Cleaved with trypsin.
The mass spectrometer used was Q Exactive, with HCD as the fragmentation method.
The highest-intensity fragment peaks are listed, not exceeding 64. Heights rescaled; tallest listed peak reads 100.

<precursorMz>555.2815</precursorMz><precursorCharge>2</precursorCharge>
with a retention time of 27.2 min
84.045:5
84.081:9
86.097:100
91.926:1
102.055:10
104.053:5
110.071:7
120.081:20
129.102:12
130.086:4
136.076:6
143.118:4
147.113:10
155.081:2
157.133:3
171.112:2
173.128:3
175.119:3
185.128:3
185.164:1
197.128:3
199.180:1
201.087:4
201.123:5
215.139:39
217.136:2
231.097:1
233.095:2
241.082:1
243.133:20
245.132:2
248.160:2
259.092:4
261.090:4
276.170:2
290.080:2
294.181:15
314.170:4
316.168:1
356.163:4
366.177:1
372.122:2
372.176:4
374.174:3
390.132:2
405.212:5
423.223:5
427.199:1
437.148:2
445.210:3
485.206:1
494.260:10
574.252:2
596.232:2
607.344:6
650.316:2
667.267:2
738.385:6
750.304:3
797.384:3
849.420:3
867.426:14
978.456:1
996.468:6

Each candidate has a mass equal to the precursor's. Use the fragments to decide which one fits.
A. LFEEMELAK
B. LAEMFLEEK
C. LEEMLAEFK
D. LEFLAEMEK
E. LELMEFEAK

Result: C, LEEMLAEFK. Matches among the b and y ions: 2 for A, 5 for B, 10 for C, 4 for D and 5 for E.

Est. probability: 0.99
Fragment annotation: L/I immonium 86.097, a_2 215.139, F immonium 120.081, b_2 243.133, y_2 294.181, y_7 867.426, y_1-18 129.102, E immonium 102.055, y_4 494.260, y_1 147.113, K-17 immonium 84.081, y_5 607.344, y_6 738.385, y_8 996.468, y_3-18 405.212, M immonium 104.053, E-18 immonium 84.045, y_3 423.223, int(EM) 261.090, b_3 372.176, int(EML-18) 356.163, y_1-17 130.086, int(AE) 201.087, int(EE) 259.092, int(LAE) 314.170, int(LA) 185.128, int(LA-28) 157.133, int(EML) 374.174, int(EMLA) 445.210, y_7-18 849.420, int(EEM) 390.132, y_2-18 276.170, int(ML) 245.132, int(ML-28) 217.136, int(EEM-18) 372.122, int(EM-28) 233.095, int(EE-28) 231.097, y_8-18 978.456, b_4-18 485.206, int(EE-18) 241.082, int(MLA) 316.168